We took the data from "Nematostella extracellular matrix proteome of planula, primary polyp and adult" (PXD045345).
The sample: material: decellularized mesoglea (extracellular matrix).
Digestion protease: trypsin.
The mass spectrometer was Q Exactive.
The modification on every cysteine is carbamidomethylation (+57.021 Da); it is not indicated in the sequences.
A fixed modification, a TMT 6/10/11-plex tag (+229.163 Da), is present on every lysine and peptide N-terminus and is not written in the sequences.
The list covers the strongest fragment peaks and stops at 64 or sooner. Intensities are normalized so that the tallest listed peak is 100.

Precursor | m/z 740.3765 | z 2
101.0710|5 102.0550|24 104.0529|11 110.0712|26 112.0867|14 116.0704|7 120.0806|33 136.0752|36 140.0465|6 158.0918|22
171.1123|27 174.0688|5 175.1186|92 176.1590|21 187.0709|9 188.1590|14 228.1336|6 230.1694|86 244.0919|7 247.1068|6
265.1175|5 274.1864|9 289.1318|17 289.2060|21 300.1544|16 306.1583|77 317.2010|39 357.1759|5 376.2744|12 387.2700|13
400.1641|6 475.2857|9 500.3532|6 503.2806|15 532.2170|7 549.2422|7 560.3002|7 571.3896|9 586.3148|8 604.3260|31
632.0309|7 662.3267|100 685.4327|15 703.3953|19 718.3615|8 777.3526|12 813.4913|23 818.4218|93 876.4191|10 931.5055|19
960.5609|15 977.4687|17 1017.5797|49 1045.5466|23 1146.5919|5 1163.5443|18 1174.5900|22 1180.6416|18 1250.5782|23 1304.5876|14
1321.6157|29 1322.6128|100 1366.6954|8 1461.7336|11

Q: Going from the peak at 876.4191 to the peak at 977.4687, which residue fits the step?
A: Here the gap is 101.0496, a match for threonine (T) with its residue mass of 101.0477.

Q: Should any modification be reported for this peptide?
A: No modification to report.

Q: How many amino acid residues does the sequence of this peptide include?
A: 10 residues in total.

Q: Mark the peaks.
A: 175.1186 y1, 306.1583 y2, 549.2422 y4, 662.3267 y5, 777.3526 y6, 876.4191 y7, 977.4687 y8, 1163.5443 y9, 317.2010 b1, 503.2806 b2, 604.3260 b3, 703.3953 b4, 818.4218 b5, 931.5055 b6, 1045.5466 b7, 1174.5900 b8, 158.0918 y1-17, 289.1318 y2-17, 532.2170 y4-17, 586.3148 b3-18, 289.2060 a1, 475.2857 a2, 1146.5919 a8, 228.1336 internal-LN, 244.0919 internal-NE, 357.1759 internal-LNE, 102.0550 E immonium, 104.0529 M immonium, 112.0867 R-17 immonium, 230.1694 tag ion

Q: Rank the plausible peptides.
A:
- SWTVDLNEMR | firm, 99%

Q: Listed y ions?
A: y1, y2, y4, y5, y6, y7, y8 and y9.

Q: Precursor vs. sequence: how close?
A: That is an error of -0.4 ppm, since the calculated m/z is 740.3768.